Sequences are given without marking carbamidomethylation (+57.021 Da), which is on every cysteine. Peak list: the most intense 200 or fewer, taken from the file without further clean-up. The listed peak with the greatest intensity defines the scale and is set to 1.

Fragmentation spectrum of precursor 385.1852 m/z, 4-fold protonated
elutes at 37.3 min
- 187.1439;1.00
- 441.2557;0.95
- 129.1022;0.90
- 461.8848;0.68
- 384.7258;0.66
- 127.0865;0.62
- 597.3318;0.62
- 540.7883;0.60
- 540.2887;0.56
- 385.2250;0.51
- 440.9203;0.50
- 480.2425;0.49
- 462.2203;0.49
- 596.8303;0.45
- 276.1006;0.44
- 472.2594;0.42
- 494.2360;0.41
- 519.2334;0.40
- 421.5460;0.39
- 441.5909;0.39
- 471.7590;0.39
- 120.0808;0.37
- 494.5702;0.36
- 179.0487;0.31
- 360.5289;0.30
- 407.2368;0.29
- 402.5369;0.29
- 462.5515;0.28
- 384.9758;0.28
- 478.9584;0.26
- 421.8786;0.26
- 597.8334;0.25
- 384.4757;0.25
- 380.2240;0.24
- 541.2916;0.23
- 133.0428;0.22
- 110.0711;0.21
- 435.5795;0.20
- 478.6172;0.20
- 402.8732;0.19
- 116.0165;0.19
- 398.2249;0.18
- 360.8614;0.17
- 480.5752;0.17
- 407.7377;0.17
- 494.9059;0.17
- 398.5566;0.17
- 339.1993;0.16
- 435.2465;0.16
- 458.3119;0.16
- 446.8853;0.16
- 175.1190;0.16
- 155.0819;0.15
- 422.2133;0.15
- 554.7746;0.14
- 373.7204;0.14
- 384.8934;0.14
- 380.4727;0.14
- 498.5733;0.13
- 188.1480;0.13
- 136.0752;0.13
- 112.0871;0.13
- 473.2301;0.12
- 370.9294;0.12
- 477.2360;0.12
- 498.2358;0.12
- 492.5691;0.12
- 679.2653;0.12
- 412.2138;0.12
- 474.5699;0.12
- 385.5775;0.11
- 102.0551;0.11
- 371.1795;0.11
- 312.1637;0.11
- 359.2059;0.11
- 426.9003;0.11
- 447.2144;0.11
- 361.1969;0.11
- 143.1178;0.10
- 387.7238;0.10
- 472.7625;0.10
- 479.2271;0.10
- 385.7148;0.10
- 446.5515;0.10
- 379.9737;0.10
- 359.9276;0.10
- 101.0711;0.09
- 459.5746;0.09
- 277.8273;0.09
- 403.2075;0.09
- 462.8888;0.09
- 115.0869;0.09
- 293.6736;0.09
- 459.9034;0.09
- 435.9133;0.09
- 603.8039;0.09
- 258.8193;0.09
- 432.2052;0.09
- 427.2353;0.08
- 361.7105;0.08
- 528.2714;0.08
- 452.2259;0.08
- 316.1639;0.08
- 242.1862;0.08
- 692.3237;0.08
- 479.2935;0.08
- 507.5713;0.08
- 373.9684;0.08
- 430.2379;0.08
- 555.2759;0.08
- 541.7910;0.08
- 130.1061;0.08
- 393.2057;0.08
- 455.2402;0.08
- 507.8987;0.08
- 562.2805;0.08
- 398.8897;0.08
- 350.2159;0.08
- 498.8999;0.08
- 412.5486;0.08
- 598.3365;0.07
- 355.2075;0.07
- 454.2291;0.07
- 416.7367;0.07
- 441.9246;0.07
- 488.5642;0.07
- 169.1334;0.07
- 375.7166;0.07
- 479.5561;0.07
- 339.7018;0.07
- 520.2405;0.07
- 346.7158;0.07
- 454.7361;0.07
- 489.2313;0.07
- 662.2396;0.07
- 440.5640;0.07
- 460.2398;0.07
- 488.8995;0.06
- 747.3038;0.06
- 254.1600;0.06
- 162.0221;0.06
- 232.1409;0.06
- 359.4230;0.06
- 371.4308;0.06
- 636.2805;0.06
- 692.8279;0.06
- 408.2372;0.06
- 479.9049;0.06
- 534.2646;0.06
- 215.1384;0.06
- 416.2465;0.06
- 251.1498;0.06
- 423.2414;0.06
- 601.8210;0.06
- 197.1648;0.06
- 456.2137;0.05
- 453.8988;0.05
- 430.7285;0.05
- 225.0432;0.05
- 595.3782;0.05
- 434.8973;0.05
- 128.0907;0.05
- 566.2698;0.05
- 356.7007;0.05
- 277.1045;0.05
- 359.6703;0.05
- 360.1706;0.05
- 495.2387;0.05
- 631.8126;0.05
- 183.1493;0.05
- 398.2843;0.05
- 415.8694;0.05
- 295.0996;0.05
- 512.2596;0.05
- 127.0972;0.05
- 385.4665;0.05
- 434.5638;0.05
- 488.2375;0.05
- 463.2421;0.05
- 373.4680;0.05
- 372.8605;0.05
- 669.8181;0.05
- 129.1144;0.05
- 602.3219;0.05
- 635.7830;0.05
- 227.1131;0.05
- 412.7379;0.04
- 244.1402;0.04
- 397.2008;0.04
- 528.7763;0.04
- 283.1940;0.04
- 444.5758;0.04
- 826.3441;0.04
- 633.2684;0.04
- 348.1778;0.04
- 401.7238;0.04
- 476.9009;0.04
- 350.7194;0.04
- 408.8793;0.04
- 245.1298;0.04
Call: GPLRKCFCSRPC - 99%
Mods: only the fixed ones; Elemental formula: C63H104N22O17S3; Calculated mass: 1536.7112 Da; Bond coverage: 9 of 11; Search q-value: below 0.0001
Peak labels: 112.0871 imm(R-17) | 120.0808 imm(F) | 127.0865 a2 | 128.0907 a2 iso1 | 129.1144 imm(R) | 133.0428 imm(C(cam)) | 155.0819 b2 | 179.0487 y1 | 276.1006 y2 | 277.1045 y2 iso1 | 356.7007 b6^2 | 370.9294 y11^4 | 371.1795 y11^4 iso1 | 371.4308 y11^4 iso2 | 398.2843 internal-LRK | 407.2368 b4-17 | 408.2372 b4-17 iso1 | 421.5460 b10^3 | 421.8786 b10^3 iso1 | 422.2133 b10^3 iso2 | 430.2379 b7^2 | 432.2052 y3 | 453.8988 b11^3 | 454.2291 b11^3 iso1 | 461.8848 y10^3 | 462.2203 y10^3 iso1 | 462.5515 y10^3 iso2 | 462.8888 y10^3 iso3 | 494.2360 y11^3 | 494.5702 y11^3 iso1 | 494.9059 y11^3 iso2 | 495.2387 y11^3 iso3 | 519.2334 y4 | 520.2405 y4 iso1 | 631.8126 b10^2 | 635.7830 y9^2 | 636.2805 y9^2 iso1 | 662.2396 y5-17 | 679.2653 y5 | 692.3237 y10^2 | 692.8279 y10^2 iso1 | 826.3441 y6

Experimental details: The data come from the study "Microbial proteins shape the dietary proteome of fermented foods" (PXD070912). The proteins underwent trypsin digestion. Spectra were acquired by HCD fragmentation; the instrument was Orbitrap Exploris 480.